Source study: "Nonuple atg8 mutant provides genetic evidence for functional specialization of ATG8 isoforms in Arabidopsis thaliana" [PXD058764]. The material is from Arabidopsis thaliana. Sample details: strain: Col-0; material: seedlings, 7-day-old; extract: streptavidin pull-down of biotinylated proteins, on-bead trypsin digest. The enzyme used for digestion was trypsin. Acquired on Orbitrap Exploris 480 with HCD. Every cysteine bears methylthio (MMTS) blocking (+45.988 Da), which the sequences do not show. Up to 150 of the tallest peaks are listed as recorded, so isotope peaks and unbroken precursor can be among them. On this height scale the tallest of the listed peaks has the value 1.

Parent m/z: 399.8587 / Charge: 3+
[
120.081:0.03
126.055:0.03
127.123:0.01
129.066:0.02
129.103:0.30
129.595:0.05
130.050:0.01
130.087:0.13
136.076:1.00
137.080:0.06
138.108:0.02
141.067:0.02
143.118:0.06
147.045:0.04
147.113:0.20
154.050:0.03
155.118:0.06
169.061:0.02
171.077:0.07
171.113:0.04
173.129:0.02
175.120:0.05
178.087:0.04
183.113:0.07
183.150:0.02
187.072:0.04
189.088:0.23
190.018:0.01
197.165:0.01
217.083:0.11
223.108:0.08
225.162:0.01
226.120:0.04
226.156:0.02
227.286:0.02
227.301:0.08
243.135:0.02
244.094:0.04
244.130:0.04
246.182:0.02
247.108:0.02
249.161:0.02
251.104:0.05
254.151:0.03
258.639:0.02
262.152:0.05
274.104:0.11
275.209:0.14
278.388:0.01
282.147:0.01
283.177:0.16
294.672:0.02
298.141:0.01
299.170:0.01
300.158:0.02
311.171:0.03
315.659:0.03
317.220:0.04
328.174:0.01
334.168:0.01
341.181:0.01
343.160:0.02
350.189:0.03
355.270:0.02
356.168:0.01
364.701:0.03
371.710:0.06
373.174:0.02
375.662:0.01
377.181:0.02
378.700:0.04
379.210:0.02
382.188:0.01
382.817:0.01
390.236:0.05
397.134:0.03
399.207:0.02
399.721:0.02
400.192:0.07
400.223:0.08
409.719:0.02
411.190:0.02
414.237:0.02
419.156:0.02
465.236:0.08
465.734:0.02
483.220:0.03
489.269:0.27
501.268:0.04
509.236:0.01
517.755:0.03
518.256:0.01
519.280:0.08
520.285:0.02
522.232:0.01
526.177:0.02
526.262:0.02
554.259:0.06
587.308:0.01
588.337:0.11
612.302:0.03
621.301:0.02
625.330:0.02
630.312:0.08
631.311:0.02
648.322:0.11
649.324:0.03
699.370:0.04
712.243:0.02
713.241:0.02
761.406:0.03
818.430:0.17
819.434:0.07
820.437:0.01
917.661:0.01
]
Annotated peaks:
mz,ion
147.11,y1
275.21,y2
138.11,y2++
390.24,y3
519.28,y4
648.32,y5
761.41,y6
818.43,y7
409.72,y7++
517.76,y9++
251.10,b2
129.10,y1-H2O
130.09,y1-NH3
129.60,y2-NH3++
501.27,y4-H2O
630.31,y5-H2O
315.66,y5-H2O++
465.24,y8-H2O++
419.16,b4-H2O
223.11,a2
143.12,internal GL-CO
169.06,internal EG-H2O
171.11,internal GL
187.07,internal EG
189.09,internal SE-CO
217.08,internal SE
243.14,internal LE
244.13,internal DK
274.10,internal SEG
282.15,internal EGL-H2O
300.16,internal EGL
373.17,internal EDK
136.08,Imm-Y
137.08,Imm-Y isotope
465.73,y8-H2O++ isotope
518.26,y9++ isotope
520.29,y4 isotope
631.31,y5-H2O isotope
649.32,y5 isotope
819.43,y7 isotope
820.44,y7 2nd isotope
Top candidate: YSEGLEEDKK
Probability correct: 99%
Modifications: none; Molecular formula: C51H80N12O21; Theoretical neutral mass: 1196.5561 Da; Bonds covered: 9 of 9; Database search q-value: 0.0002; Precursor neutral mass: 1196.554 Da